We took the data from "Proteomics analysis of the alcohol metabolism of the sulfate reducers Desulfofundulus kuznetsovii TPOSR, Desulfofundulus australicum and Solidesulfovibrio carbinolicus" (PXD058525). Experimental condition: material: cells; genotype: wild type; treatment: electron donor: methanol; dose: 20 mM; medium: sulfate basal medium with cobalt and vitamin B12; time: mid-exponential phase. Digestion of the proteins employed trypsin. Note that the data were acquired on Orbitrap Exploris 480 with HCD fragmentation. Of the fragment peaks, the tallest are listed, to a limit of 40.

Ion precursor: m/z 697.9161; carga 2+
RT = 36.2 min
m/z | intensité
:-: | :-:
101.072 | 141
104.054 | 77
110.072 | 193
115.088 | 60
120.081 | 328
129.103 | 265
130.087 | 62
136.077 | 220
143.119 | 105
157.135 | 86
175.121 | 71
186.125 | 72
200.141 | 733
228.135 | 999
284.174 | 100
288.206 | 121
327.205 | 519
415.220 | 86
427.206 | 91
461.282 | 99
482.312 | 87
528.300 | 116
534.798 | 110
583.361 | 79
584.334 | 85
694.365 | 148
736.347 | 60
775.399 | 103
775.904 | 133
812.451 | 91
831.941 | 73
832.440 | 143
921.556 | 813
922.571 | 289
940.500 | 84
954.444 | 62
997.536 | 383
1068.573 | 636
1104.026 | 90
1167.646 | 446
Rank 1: LNVFPLQTPPLR
Estimated confidence: 0.99
Not ruled out: -
Formula: C66H107N17O16
Monoisotopic mass: 1393.8082 Da
Precursor mass error: +6.8 ppm
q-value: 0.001
Protein match: Sigma-54-dependent Fis family transcriptional regulator (C3Y92_12255, A0A4P6HLD4)
Measured neutral mass: 1393.818 Da
Stretches of unproven order: L1-N2, P5-Q7
Matched peaks:
175.121 y1
288.206 y2
482.312 y4
583.361 y5
921.556 y8
461.282 y8++
228.135 b2
327.205 b3
200.141 a2
101.072 Imm-Q
120.081 Imm-F